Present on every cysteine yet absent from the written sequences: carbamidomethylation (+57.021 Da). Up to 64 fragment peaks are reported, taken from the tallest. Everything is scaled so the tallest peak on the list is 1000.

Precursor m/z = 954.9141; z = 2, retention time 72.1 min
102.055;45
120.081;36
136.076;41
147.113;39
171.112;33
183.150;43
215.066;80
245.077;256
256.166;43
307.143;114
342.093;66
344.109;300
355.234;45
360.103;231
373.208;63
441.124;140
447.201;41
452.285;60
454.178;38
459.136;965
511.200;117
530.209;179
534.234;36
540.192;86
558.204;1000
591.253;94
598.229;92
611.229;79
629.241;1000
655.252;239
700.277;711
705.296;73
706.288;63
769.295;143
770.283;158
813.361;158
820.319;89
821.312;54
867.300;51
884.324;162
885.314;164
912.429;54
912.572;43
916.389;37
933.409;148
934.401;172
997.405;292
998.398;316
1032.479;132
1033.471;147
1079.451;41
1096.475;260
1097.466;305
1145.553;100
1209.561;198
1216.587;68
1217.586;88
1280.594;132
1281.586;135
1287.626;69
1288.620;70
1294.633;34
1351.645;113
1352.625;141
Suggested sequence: [+42.0106]-DDEVQALVIDNGSGM[+15.9949]CK (confidence 0.99)
Mods: acetylation on the N-terminus and oxidation on M15; Monoisotopic mass: 1907.8241 Da; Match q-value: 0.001; Stretches of unproven order: D1-Q5
Explained peaks: 147.113 -> y1+, 307.143 -> y2+, 454.178 -> y3+, 511.200 -> y4+, 598.229 -> y5+, 655.252 -> y6+, 769.295 -> y7+, 884.324 -> y8+, 997.405 -> y9+, 1096.475 -> y10+, 1209.561 -> y11+, 1280.594 -> y12+, 629.241 -> b5+, 700.277 -> b6+, 813.361 -> b7+, 912.429 -> b8+, 447.201 -> y4-CH4SO+, 534.234 -> y5-CH4SO+, 591.253 -> y6-CH4SO+, 705.296 -> y7-CH4SO+, 820.319 -> y8-CH4SO+, 867.300 -> y8-NH3+, 933.409 -> y9-CH4SO+, 1032.479 -> y10-CH4SO+, 1079.451 -> y10-NH3+, 1145.553 -> y11-CH4SO+, 611.229 -> b5-H2O+, 245.077 -> a2+, 102.055 -> Imm-E

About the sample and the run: The digest was prepared with trypsin. Spectrometer: Q Exactive HF.